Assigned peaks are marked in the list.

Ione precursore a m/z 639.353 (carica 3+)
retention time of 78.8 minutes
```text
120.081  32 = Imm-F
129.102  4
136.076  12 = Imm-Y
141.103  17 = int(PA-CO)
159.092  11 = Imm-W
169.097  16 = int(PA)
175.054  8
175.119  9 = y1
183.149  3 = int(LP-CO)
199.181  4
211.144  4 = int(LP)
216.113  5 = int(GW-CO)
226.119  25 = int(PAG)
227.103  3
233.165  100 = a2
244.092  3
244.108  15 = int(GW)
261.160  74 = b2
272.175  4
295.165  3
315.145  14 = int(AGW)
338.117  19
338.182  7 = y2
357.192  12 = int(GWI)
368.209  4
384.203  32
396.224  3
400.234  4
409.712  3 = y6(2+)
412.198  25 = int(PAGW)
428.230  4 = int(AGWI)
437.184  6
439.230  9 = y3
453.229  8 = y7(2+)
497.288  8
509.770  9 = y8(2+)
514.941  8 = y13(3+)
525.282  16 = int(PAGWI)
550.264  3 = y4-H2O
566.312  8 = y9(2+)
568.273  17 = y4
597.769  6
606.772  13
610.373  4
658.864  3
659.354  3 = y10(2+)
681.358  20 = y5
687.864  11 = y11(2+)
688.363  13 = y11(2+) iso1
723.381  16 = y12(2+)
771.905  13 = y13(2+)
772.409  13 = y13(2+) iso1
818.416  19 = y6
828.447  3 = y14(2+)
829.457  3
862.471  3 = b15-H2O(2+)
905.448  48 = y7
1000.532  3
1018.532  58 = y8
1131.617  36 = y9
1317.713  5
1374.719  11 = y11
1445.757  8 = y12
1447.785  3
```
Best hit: FLLPAGWILSHLETYR (very high)
Mods: none
Cleavages seen: 14 of 15
Precursor neutral mass: 1915.037 Da

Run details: The sample derives from Homo sapiens. Experimental condition: clinical group: histologically normal; time: adult; material: monocytes; extract: basic reversed-phase peptide fractionation; method: basic reversed-phase fractionation, LTQ Orbitrap Elite; fraction: 08. Precursors were fragmented using HCD.